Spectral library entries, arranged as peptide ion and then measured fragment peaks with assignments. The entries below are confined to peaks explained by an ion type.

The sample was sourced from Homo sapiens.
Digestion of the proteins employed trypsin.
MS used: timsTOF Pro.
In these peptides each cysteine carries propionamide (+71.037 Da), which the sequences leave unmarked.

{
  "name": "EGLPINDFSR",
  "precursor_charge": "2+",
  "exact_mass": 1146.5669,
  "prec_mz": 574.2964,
  "msms": [
  {"MZ": 300.159, "y": 2, "ann": "b3"},
  {"MZ": 392.199, "y": 3, "ann": "y3-NH3"},
  {"MZ": 409.223, "y": 9, "ann": "y3"},
  {"MZ": 416.208, "y": 4, "ann": "y7-NH3^2"},
  {"MZ": 424.719, "y": 27, "ann": "y7^2"},
  {"MZ": 440.217, "y": 2, "ann": "int(PIND)"},
  {"MZ": 524.250, "y": 11, "ann": "y4"},
  {"MZ": 621.264, "y": 6, "ann": "y5-NH3"},
  {"MZ": 638.289, "y": 58, "ann": "y5"},
  {"MZ": 751.375, "y": 28, "ann": "y6"},
  {"MZ": 831.402, "y": 3, "ann": "y7-NH3"},
  {"MZ": 848.424, "y": 100, "ann": "y7"}
]
}
Assignment confidence: 0.99

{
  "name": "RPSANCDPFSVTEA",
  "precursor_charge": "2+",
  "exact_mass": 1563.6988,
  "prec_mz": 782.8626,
  "msms": [
  {"MZ": 231.097, "y": 9, "ann": "int(TE)"},
  {"MZ": 302.136, "y": 15, "ann": "y3-H2O"},
  {"MZ": 320.146, "y": 25, "ann": "y3"},
  {"MZ": 408.182, "y": 36, "ann": "b7^2"},
  {"MZ": 419.219, "y": 11, "ann": "y4"},
  {"MZ": 456.702, "y": 28, "ann": "b8^2"},
  {"MZ": 526.275, "y": 18, "ann": "b5"},
  {"MZ": 564.750, "y": 67, "ann": "b10-H2O^2"},
  {"MZ": 573.755, "y": 47, "ann": "b10^2"},
  {"MZ": 614.280, "y": 45, "ann": "b11-H2O^2"},
  {"MZ": 623.295, "y": 12, "ann": "b11^2"},
  {"MZ": 664.806, "y": 83, "ann": "b12-H2O^2"},
  {"MZ": 673.816, "y": 30, "ann": "b12^2"},
  {"MZ": 729.330, "y": 14, "ann": "b13-H2O^2"},
  {"MZ": 750.362, "y": 26, "ann": "y7"},
  {"MZ": 815.350, "y": 100, "ann": "b7"},
  {"MZ": 912.397, "y": 8, "ann": "b8"},
  {"MZ": 1059.467, "y": 59, "ann": "b9"},
  {"MZ": 1128.500, "y": 38, "ann": "b10-H2O"},
  {"MZ": 1129.471, "y": 8, "ann": "b10-NH3"},
  {"MZ": 1146.494, "y": 46, "ann": "b10"},
  {"MZ": 1245.576, "y": 44, "ann": "b11"},
  {"MZ": 1346.614, "y": 12, "ann": "b12"}
]
}
Assignment confidence: 0.99